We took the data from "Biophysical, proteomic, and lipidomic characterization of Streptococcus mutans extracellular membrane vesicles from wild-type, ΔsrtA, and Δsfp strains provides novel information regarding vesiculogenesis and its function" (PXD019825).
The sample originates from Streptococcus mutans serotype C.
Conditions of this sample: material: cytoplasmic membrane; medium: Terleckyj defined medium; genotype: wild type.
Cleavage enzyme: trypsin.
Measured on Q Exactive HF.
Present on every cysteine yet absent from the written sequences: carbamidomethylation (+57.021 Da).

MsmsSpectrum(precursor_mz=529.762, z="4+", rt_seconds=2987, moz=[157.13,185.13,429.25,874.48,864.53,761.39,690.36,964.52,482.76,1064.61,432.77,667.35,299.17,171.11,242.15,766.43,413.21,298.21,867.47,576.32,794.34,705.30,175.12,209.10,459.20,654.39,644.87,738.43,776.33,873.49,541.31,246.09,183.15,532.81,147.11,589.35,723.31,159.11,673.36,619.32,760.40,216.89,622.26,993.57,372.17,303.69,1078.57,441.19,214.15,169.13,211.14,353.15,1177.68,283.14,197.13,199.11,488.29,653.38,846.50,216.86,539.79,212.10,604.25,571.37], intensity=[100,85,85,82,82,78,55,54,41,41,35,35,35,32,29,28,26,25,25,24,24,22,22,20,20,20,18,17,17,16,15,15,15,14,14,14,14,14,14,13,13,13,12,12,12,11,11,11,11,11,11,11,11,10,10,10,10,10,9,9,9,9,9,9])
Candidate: HAYSYTAIMNPTVNSYKR
Conf.: 0.99
Molecular formula: C94H142N26O28S | Calculated mass: 2115.0208 Da | Bonds covered: 12 of 17 | Protein match: Glutamine synthetase (glnA, A0AAX1K149) | Position in protein: 285-302 | Protein's organism: Streptococcus mutans | Precursor neutral mass: 2115.019 Da
Explained peaks:
y_1: 175.12
b_2: 209.10
b_6-H2O++: 353.15
b_3: 372.17
b_4-H2O: 441.19
b_4: 459.20
y_8++: 482.76
y_9++: 539.79
b_5-H2O: 604.25
b_5: 622.26
y_5: 667.35
b_6-H2O: 705.30
b_6: 723.31
y_6: 766.43
b_7-H2O: 776.33
b_7: 794.34
y_7: 867.47
y_8: 964.52
y_9: 1078.57
Apparently also in the isolation window: AILANFPNAK (2+, m/z 529.80): y_1 147.11, b_2 185.13, b_3 298.21, y_4 429.25, y_5 576.32, y_6 690.36, y_7 761.39, y_8 874.48